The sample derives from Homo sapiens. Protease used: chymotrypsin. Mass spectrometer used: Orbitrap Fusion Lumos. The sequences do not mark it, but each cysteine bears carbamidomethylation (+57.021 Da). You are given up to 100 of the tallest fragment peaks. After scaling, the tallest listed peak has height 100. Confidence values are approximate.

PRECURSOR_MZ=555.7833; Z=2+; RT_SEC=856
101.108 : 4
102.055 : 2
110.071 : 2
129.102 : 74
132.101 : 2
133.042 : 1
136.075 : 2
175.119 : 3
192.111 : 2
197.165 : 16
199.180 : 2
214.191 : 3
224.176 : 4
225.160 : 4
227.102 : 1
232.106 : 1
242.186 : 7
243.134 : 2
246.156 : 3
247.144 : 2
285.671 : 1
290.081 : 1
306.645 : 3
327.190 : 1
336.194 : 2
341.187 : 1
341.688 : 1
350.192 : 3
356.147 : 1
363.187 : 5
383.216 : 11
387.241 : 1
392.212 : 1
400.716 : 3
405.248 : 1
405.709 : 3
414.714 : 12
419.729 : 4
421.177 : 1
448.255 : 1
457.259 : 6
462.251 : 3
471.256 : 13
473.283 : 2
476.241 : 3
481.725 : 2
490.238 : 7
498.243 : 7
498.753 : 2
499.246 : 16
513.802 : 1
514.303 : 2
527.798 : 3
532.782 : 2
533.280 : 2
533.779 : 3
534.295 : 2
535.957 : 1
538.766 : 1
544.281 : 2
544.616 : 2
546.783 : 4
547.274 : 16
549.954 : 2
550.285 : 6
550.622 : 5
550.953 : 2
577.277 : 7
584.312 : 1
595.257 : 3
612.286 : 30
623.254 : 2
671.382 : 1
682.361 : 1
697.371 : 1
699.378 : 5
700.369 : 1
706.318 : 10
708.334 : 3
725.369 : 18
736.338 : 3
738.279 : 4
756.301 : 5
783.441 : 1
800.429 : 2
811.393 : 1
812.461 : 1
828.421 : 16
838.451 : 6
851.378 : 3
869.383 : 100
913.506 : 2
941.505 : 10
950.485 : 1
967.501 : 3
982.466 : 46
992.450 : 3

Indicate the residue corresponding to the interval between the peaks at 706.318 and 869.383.
Spacing 163.065 -> tyrosine (Y), residue mass 163.063.

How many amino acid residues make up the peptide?
8 residues long.

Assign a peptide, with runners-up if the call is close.
KIYERCEL (secure)

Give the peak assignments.
132.101 y1, 421.177 y3, 577.277 y4, 706.318 y5, 869.383 y6, 982.466 y7, 242.186 b2, 405.248 b3, 534.295 b4, 490.238 b7^2, 243.134 y2-H2O, 851.378 y6-H2O, 224.176 b2-H2O, 225.160 b2-NH3, 387.241 b3-H2O, 481.725 b7-NH3^2, 101.108 a1, 214.191 a2, 546.783 precursor-H2O^2, 547.274 precursor-NH3^2, 102.055 imm. E, 133.042 imm. C(cam), 136.075 imm. Y

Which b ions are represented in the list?
b2, b3, b4 and b7.

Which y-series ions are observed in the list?
y1, y3, y4, y5, y6 and y7.

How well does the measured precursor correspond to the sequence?
By calculation the m/z is 555.7842, which means an error of -1.7 ppm.

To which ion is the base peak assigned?
Peak m/z 869.383 -> y6: the last 6 residues (YERCEL), charge 1+.